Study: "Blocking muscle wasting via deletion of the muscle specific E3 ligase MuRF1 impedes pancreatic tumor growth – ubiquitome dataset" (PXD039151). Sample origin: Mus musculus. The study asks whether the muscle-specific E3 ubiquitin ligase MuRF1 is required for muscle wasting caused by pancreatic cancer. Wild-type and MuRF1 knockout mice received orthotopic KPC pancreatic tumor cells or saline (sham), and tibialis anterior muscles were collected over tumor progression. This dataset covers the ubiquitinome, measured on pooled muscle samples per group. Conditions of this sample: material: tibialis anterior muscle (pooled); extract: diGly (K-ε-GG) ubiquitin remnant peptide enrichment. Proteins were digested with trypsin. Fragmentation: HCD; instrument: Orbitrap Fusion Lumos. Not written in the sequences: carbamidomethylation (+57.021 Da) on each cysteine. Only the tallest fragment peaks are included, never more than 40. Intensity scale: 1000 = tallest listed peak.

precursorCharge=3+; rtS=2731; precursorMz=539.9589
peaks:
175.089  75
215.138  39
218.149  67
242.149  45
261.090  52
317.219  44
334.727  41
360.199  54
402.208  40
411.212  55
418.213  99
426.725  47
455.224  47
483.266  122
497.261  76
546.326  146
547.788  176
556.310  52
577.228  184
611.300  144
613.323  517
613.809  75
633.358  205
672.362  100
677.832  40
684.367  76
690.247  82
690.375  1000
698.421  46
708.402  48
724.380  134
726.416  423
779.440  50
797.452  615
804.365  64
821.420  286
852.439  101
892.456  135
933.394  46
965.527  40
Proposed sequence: K(+114.04)AEIGIAMGSGTAVAK
Reliability: secure
Modified residues: a diglycine remnant of ubiquitin on K1 | Formula: C68H120N20O23S | Precursor error: -0.4 ppm | Matched intensity: 59% | Cleavages seen: 8 of 15 | Precursor neutral mass: 1616.855 Da | Order not fixed by the main ion series: K1-I4, G5-I6, G11-A13, A15-K16
Fragment matches: 690.375 y8, 797.452 b7, 726.416 b6, 821.420 y9, 633.358 y7, 546.326 y6, 892.456 y10, 672.362 y8-H2O, 218.149 y2, 411.212 y9^2, 556.310 b4, 779.440 b7-H2O, 708.402 b6-H2O, 698.421 a6, 242.149 int(GIA), 317.219 y3, 402.208 y9-H2O^2
Looks chimeric with: KM(+15.99)EGDLNEMEIQLNHANR (4+, m/z 540.26): 360.199 y3, 497.261 y4, 577.228 b5, 611.300 y5, 724.380 y6, 852.439 y7, 933.394 b8, 965.527 y8